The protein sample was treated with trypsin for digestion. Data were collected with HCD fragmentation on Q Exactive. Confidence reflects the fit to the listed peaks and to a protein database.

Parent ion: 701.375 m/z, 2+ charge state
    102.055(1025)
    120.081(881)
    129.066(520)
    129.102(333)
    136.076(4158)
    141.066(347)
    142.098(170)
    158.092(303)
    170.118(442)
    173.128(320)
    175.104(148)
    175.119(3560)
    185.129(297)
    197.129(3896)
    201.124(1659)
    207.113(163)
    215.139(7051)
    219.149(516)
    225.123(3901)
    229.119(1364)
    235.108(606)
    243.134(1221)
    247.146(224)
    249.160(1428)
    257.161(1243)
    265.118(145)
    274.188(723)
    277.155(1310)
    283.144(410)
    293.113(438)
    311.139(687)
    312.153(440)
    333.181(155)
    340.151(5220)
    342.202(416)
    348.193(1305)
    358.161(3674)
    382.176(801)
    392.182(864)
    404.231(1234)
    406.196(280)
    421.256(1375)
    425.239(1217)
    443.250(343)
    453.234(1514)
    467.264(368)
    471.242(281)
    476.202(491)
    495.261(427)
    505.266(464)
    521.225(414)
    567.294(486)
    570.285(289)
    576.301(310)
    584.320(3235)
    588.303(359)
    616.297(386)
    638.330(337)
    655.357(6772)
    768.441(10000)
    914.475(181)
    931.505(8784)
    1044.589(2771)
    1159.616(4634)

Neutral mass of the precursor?
Neutral mass: 1400.735 Da; formula: (m/z − 1.00728) × 2.

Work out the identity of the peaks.
a1 = 102.055, imm. F = 120.081, imm. Y = 136.076, y1-NH3 = 158.092, y1 = 175.119, internal LA = 185.129, internal LD-CO = 201.124, internal AY-CO = 207.113, a2 = 215.139, internal FV-CO = 219.149, b2-H2O = 225.123, internal LD = 229.119, internal AY = 235.108, b2 = 243.134, internal FV = 247.146, internal LY-CO = 249.160, y2-NH3 = 257.161, y2 = 274.188, internal LY = 277.155, internal YF-CO = 283.144, internal YF = 311.139, b3-H2O = 340.151, internal LDL = 342.202, internal YLA = 348.193, b3 = 358.161, internal AYF = 382.176, internal DLY = 392.182, y3-NH3 = 404.231, y3 = 421.256, a4 = 443.250, b4-H2O = 453.234, b4 = 471.242, internal LAYF = 495.261, internal LDLY = 505.266, y4-NH3 = 567.294, y4 = 584.320, b5-H2O = 616.297, y5-NH3 = 638.330, y5 = 655.357, y6 = 768.441, y7-NH3 = 914.475, y7 = 931.505, y8 = 1044.589, y9 = 1159.616

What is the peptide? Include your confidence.
  ELDLYLAYFVR, 0.99

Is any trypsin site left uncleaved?
Zero missed sites.

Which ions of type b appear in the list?
b2, b3 and b4.

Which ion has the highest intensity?
m/z 768.441: y6, the last 6 residues (LAYFVR), charge 1+.